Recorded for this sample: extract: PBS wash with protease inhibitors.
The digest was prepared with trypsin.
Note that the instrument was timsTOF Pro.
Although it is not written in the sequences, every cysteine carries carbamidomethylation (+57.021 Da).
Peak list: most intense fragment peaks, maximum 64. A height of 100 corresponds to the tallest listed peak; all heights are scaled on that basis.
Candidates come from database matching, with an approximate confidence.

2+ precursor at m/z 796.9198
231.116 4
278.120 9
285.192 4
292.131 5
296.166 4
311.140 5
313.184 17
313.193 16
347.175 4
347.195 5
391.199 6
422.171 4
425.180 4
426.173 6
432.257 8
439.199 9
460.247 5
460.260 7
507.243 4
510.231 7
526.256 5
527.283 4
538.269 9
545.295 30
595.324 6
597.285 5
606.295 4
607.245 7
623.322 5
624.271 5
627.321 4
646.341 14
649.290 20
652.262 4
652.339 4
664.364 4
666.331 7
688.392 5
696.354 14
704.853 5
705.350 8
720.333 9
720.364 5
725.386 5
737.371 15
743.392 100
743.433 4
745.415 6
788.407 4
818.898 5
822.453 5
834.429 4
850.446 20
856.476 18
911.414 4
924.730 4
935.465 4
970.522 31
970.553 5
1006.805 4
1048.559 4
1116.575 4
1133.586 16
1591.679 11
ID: IAQFYNIPTPTEAK
Certainty: high, 99%
Modified residues: none; Calculated monoisotopic mass: 1591.8246 Da; Intensity explained: 68%; Bond coverage: 9 of 13; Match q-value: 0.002; Specificity: one end was not made by the enzyme; Order not shown by the fragments: I1-A2, P10-T11, E12-K14
What each peak is: 285.192: a3; 296.166: b3-NH3; 311.140: FY internal; 313.184: b3; 347.175: AQF internal; 347.195: y3; 391.199: YNI internal; 425.180: FYN internal; 439.199: QFY internal; 460.260: b4; 527.283: y5-H2O; 538.269: FYNI internal; 545.295: y5; 595.324: a5; 597.285: PTPTEA internal; 606.295: b5-NH3; 623.322: b5; 646.341: y6; 696.354: y12-NH3++; 704.853: y12++; 705.350: y12++ M+1; 720.333: b6-NH3; 725.386: y7-H2O; 737.371: b6; 743.392: y7; 788.407: precursor-NH3++; 822.453: a7; 850.446: b7; 856.476: y8; 970.522: y9; 1048.559: b9; 1116.575: y10-NH3; 1133.586: y10